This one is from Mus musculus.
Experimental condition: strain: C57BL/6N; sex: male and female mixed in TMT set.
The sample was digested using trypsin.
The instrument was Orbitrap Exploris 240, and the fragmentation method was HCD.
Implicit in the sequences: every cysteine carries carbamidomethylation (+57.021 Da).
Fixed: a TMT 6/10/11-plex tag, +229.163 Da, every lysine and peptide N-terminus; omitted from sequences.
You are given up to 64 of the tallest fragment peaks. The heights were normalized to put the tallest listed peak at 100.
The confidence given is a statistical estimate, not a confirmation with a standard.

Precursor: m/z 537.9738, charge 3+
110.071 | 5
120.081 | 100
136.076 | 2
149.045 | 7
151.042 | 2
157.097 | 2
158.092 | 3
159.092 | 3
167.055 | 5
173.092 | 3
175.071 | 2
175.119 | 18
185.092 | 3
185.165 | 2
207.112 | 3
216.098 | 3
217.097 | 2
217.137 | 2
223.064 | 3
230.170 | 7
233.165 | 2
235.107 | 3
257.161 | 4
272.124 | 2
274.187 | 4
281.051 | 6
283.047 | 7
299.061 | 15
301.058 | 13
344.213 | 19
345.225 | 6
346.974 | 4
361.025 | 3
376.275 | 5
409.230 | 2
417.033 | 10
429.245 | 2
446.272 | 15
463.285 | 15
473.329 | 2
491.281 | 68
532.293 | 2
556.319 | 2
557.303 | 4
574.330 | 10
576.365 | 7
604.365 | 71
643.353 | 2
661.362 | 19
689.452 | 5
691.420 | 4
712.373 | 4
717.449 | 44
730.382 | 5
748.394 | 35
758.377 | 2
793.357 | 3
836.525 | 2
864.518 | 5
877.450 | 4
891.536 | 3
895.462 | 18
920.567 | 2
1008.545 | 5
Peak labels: 120.08 -> immonium F, 158.09 -> y1-NH3, 173.09 -> TA internal, 175.07 -> SS internal, 175.12 -> y1, 207.11 -> FS-CO internal, 216.10 -> SQ internal, 217.10 -> FS-H2O internal, 230.17 -> cleaved tag, 235.11 -> FS internal, 257.16 -> y2-NH3, 274.19 -> y2, 344.21 -> b1, 345.23 -> y3, 429.25 -> y4-NH3, 446.27 -> y4, 463.29 -> a2, 491.28 -> b2, 532.29 -> precursor-NH3 3+, 556.32 -> y5-H2O, 557.30 -> y5-NH3, 574.33 -> y5, 576.37 -> a3, 604.37 -> b3, 643.35 -> y6-H2O, 661.36 -> y6, 689.45 -> a4, 717.45 -> b4, 730.38 -> y7-H2O, 748.39 -> y7, 836.53 -> a5, 864.52 -> b5, 877.45 -> y8-H2O, 895.46 -> y8, 1008.55 -> y9
Ranked matches:
1. NFLLFSSQTAVR 0.99
Modified residues: only the fixed ones; Chemical formula: C71[13C]4H119N18[15N]O20; Precursor mass error: +0.8 ppm; Share of listed intensity explained: 81%; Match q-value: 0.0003; Source protein: Low-density lipoprotein receptor-related protein 2 (Lrp2, A2ARV4); Observed mass: 1610.900 Da